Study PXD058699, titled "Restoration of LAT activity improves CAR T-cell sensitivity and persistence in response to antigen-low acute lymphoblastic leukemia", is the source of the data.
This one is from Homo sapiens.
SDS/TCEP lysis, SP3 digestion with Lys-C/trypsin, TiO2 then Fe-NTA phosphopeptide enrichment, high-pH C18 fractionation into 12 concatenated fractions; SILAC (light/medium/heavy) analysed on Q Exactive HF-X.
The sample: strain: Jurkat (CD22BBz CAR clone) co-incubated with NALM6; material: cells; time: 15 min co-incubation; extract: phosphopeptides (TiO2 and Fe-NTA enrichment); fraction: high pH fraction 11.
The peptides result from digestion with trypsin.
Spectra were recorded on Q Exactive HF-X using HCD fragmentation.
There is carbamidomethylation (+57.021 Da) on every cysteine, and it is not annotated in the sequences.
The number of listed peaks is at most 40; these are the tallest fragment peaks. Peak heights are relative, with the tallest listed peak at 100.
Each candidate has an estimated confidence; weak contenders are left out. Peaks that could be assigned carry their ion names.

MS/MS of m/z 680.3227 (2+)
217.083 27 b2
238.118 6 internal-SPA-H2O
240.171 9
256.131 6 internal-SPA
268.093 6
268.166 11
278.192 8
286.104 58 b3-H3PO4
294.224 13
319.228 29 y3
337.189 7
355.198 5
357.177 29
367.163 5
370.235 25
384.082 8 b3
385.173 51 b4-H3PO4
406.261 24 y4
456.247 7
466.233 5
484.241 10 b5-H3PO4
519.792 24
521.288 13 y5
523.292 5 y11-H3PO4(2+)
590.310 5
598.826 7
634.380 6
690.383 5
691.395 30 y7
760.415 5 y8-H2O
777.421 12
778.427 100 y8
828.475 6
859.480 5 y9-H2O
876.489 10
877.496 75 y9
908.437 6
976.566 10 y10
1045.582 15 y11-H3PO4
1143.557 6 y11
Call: SES[Phospho]VVSGLDSPAK[Label:2H(4)]
Reliability: 99%
Competing matches: none in contention
Monoisotopic mass: 1358.6268 Da | Precursor error: +2.9 ppm | Intensity explained: 69% | Protein: Citron Rho-interacting kinase (CIT, O14578) | Organism: Homo sapiens | Measured neutral mass: 1358.631 Da | Residues whose order the peaks leave open: S1-E2, G7-L8, P11-K13